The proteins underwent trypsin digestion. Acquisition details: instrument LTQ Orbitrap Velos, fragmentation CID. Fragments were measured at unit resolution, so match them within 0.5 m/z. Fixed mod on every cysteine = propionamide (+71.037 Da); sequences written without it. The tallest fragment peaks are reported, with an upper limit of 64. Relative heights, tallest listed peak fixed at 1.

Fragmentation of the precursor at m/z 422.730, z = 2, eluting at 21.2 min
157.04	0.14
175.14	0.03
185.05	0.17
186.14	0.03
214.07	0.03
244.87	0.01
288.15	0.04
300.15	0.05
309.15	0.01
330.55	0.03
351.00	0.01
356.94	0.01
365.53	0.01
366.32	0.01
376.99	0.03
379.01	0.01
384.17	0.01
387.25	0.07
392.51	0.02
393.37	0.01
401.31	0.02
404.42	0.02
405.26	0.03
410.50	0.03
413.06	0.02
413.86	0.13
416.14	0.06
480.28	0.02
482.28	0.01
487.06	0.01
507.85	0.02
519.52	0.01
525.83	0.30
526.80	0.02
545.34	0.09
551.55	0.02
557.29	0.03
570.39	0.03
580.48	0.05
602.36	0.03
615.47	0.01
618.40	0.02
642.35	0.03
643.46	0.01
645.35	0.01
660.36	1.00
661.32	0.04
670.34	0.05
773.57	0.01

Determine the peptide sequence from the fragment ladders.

Precursor m/z = 422.730, charge = 2+, neutral mass = 843.445 Da.

y-ion series, C-terminus onward, starting at 19.018 (water plus a proton):
y1 175.14: +156.12 = R
y2 288.15: +113.01 = L/I
y3 416.14: +127.99 = K/Q
y4 545.34: +129.20 = E
y5 660.36: +115.02 = D
Last y -> MH+ (whole peptide): 184.09 = a gap (could be A + L/I, or P + S, in either order)

Beginning at a proton (1.007), read the b ions from the N-terminus:
b2 185.05: +184.04 = a gap (could be A + L/I, or P + S, in either order)
b3 300.15: +115.10 = D
b5 557.29: +257.14 = a gap (could be A + W, or E + K/Q, or R + T, in either order)
b6 670.34: +113.05 = L/I
From the last b ion to the whole peptide (MH+, less water): 156.10 = R

From these steps alone: [184.04 Da]DE(K/Q)LR. L = Leu or Ile.

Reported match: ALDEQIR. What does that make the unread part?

- AL: calculated 184.121, observed 184.04
Its calculated mass is 843.445 Da, and the precursor gives 843.445.

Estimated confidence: 98%
Fragment assignments: 175.14 is y1 | 288.15 is y2 | 416.14 is y3 | 545.34 is y4 | 660.36 is y5 | 387.25 is y6^2 | 185.05 is b2 | 300.15 is b3 | 557.29 is b5 | 670.34 is b6 | 157.04 is a2 or y1-H2O | 413.86 is prec-H2O^2 | 661.32 is y5 13C